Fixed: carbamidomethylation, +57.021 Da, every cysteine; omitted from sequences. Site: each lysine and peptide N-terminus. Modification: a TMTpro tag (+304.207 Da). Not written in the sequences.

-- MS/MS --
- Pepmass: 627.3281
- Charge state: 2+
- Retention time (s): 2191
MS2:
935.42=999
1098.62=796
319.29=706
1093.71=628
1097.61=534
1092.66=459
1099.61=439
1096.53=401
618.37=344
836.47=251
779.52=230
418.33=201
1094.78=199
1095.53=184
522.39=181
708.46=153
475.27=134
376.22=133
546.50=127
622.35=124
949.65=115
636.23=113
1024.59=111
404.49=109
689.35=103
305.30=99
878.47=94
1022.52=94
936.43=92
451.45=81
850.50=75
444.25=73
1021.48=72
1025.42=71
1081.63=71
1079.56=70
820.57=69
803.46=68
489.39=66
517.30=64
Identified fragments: y3 = 319.29, b1 = 418.33, b2 = 489.39, y6 = 636.23, b4 = 689.35, b5-NH3 = 803.46, b5 = 820.57, y8 = 836.47, b6 = 935.42, b6 M+1 = 936.43, b7 = 1022.52, b8 = 1079.56
Best match: LAEAMDSGR
Assignment confidence: 99%
Elemental formula: C45[13C]7H89N13[15N]2O18S
Calculated mass: 1252.6406 Da
Precursor mass error: +0.8 ppm
Bonds covered: 8 of 8
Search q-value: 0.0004
From protein: Hydroxyproline dehydrogenase (Prodh2, Q8VCZ9)
Observed mass: 1252.642 Da
Order taken from the database: none

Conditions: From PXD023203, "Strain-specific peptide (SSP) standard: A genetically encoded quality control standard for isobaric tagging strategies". The biological material was derived from Mus musculus. Sample conditions: material: liver; mixed channels: liver from 8 mouse strains (129S1/SvImJ, A/J, C57BL/6J, CAST/EiJ, NOD/ShiLtJ, NZO/HlLtJ, PWK/PhJ, WSB/EiJ). Digestion: trypsin. Data were collected with CID fragmentation on Orbitrap Eclipse. Fragment masses are of low resolution, good to about 0.5 m/z.